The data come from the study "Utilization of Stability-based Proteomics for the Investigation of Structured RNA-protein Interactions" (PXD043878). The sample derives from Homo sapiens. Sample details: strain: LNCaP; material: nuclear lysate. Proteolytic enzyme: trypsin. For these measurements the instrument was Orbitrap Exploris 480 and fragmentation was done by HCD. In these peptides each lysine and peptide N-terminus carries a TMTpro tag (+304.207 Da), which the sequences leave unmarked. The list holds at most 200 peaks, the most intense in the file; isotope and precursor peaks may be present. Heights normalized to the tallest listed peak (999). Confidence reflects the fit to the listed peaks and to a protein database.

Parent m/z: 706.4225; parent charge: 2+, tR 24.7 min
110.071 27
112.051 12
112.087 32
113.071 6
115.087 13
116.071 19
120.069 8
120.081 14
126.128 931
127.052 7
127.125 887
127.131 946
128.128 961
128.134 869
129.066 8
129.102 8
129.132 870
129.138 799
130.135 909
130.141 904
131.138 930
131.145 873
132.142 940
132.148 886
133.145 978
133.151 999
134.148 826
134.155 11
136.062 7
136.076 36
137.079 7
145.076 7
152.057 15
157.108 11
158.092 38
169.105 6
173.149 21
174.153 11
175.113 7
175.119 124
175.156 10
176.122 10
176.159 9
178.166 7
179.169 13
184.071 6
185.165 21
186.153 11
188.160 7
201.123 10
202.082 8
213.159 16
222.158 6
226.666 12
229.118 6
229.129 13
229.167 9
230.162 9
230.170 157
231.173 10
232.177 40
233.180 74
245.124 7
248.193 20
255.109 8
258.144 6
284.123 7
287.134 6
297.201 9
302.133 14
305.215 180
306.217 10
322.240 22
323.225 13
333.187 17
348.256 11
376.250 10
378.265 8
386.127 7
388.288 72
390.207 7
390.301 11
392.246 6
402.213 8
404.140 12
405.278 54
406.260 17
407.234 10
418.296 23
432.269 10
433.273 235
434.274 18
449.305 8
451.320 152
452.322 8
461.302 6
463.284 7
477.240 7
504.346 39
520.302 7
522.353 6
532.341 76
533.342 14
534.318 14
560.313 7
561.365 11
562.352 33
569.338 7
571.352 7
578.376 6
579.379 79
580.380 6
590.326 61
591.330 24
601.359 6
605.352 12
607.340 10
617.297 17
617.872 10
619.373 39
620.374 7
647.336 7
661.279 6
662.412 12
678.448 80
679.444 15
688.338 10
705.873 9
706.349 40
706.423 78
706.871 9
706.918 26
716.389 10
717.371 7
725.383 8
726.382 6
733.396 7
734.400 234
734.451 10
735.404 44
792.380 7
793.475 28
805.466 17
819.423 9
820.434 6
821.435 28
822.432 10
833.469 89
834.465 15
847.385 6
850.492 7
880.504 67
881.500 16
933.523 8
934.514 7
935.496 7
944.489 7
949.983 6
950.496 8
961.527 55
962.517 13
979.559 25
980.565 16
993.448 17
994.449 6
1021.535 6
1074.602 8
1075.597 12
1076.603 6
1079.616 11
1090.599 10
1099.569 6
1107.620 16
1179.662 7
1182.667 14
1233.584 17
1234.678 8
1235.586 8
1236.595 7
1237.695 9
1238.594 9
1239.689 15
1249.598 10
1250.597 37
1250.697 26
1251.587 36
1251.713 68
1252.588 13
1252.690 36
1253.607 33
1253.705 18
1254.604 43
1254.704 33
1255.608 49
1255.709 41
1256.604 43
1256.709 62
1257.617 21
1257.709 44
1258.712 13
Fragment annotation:
mz,ion
126.128,reporter
127.125,reporter
127.131,reporter
128.128,reporter
128.134,reporter
129.132,reporter
129.138,reporter
130.135,reporter
130.141,reporter
131.138,reporter
131.145,reporter
132.142,reporter
132.148,reporter
133.145,reporter
133.151,reporter
134.148,reporter
134.155,reporter
284.123,internal-VSD-18
302.133,internal-VSD
305.215,tag ion
306.217,tag ion M+1
405.278,a1
433.273,b1
434.274,b1 M+1
451.320,y1
452.322,y1 M+1
504.346,a2
532.341,b2
533.342,b2 M+1
561.365,y2-18
562.352,y2-17
579.379,y2
580.380,y2 M+1
601.359,b3-18
619.373,b3
620.374,b3 M+1
678.448,y3
706.423,precursor^2
716.389,b4-18
717.371,b4-17
734.400,b4
735.404,b4 M+1
793.475,y4
833.469,b5
880.504,y5
881.500,y5 M+1
961.527,b6
Ranking:
1. QVSDVQK: almost certain, 99%
Elemental formula: C49[13C]14H108N12[15N]4O19 | Calculated monoisotopic mass: 1410.8328 Da | Precursor mass error: -1.6 ppm | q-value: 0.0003 | Organism: Homo sapiens | Residues whose order the peaks leave open: none